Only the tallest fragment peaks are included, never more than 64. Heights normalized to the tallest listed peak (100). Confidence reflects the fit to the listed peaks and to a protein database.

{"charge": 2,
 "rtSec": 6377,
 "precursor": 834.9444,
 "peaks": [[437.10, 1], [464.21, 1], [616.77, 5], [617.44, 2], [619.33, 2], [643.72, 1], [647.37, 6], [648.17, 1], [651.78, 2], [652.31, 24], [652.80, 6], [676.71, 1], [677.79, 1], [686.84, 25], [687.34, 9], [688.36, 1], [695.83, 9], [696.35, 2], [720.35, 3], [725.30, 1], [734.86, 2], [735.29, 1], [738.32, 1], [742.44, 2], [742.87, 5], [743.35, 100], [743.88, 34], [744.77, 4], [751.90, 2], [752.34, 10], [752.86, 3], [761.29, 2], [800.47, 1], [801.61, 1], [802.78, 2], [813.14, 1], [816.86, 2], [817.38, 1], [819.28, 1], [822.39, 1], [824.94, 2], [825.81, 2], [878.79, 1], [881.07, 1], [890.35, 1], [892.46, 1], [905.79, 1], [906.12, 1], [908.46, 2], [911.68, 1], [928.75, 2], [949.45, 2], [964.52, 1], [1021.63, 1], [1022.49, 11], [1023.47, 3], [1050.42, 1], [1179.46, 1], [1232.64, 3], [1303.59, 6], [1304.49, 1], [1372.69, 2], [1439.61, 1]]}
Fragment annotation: 647.37 y6, 720.35 b4, 1022.49 b7 +STN, 1232.64 b9 +PI, 1303.59 b10 +A, 743.35 y7-18, 1372.69 b11-18, 825.81 precursor-18^2+, 1023.47 b7 13C, 1304.49 b10 13C
First choice: [TMTpro]-GQETSTNPIASIF (prob. 0.99)
PTMs: a TMTpro tag on the N-terminus
Molecular formula: C67[13C]7H118N16[15N]2O25
Calculated mass: 1667.8691 Da
Error: +3.1 ppm
Backbone bonds with an ion: 4 of 12
Observed mass: 1667.874 Da
Termini: one end was not made by the enzyme

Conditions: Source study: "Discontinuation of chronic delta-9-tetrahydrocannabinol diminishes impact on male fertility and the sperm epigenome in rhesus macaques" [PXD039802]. The sample was taken from Macaca mulatta. Recorded for this sample: run type: fraction series; material: seminal fluid; mixed conditions: pre-THC, moderate THC, heavy THC and post-discontinuation samples plus pooled reference. Digested with trypsin. MS instrument: Orbitrap Fusion. Expect fragment mass errors of up to 0.5 m/z.